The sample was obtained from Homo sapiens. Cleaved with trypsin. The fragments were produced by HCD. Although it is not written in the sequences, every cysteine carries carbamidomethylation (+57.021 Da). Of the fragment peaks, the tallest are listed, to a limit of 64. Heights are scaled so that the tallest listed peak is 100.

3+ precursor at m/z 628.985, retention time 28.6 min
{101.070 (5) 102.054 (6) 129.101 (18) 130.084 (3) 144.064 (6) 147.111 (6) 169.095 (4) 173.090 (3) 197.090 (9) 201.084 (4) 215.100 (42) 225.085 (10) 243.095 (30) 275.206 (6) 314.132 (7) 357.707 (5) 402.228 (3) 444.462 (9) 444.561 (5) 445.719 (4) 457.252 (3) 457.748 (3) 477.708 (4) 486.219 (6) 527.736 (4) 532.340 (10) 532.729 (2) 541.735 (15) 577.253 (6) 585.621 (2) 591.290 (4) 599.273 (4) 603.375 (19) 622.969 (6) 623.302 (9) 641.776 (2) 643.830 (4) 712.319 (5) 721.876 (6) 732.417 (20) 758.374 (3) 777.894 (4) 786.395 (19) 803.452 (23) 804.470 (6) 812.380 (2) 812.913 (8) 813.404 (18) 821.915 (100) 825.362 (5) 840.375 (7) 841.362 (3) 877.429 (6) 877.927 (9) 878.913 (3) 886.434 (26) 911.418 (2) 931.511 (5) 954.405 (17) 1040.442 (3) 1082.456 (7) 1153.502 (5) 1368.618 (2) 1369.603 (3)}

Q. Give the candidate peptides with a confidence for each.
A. {"(+42.01)-AEAERPEEQAEASGLKK": "confident"}

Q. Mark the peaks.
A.
| m/z | ion |
|---|---|
| 101.070 | immonium Q |
| 102.054 | immonium E |
| 129.101 | y1-18 |
| 130.084 | y1-17 |
| 147.111 | y1 |
| 173.090 | int EA-28 |
| 201.084 | int EA |
| 215.100 | a2 |
| 225.085 | b2-18 |
| 243.095 | b2 |
| 275.206 | y2 |
| 314.132 | b3 |
| 357.707 | y7-18(2+) |
| 402.228 | y8(2+) |
| 457.252 | y9-18(2+) |
| 457.748 | y9-17(2+) |
| 477.708 | b8(2+) |
| 532.340 | y5 |
| 532.729 | b9-18(2+) |
| 541.735 | b9(2+) |
| 577.253 | b10(2+) |
| 591.290 | y16(3+) |
| 599.273 | b5 |
| 603.375 | y6 |
| 622.969 | precursor-18(3+) |
| 623.302 | precursor-17(3+) |
| 641.776 | b11(2+) |
| 643.830 | y12(2+) |
| 721.876 | y13(2+) |
| 732.417 | y7 |
| 786.395 | y14(2+) |
| 803.452 | y8 |
| 812.913 | y15-18(2+) |
| 813.404 | y15-17(2+) |
| 821.915 | y15(2+) |
| 825.362 | b7 |
| 877.429 | y16-18(2+) |
| 877.927 | y16-17(2+) |
| 886.434 | y16(2+) |
| 931.511 | y9 |
| 954.405 | b8 |
| 1082.456 | b9 |
| 1153.502 | b10 |